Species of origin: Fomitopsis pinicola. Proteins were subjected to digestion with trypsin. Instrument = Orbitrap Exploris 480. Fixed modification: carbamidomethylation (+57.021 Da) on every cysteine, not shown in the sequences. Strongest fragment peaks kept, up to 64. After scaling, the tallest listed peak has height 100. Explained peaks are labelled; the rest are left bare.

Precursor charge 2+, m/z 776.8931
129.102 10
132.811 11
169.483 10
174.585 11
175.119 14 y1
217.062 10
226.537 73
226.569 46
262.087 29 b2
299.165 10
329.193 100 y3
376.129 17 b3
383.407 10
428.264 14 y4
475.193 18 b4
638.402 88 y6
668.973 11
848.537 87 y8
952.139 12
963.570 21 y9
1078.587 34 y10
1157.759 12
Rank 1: M[+15.9949]NNVDDPIPIVPGR, 99%
Formula: C66H109N19O22S; Calculated mass: 1551.7715 Da; Mass error: +0.1 ppm; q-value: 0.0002; Measured neutral mass: 1551.772 Da; Stretches of unproven order: M1-N2, P7-I8, P9-I10, P12-G13